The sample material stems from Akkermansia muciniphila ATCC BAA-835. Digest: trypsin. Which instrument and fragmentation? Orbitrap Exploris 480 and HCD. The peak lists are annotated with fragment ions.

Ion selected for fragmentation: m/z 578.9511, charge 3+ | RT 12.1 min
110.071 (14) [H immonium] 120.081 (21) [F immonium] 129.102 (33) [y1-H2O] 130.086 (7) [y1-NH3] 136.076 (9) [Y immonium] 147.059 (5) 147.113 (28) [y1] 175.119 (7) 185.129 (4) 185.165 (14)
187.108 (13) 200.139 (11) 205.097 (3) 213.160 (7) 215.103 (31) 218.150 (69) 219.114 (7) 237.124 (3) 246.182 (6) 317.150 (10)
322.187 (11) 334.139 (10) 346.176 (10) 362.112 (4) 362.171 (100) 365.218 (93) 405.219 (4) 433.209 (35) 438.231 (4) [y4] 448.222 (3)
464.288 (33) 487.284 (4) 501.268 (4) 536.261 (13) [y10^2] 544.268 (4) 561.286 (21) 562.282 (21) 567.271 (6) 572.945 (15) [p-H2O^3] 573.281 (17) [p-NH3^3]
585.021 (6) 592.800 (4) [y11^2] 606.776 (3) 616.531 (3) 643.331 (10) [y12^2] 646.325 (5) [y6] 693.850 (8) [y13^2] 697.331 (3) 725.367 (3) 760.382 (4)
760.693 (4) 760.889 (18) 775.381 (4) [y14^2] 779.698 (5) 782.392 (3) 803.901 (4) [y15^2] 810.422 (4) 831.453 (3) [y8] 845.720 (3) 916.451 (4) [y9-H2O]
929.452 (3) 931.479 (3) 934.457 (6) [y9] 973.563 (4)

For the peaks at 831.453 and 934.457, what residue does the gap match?
Gap of 103.004 observed, consistent with residue mass 103.009 for cysteine (C).

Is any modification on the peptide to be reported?
No modification to report.

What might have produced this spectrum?
QGYTTIHCGKAHFGSK 99%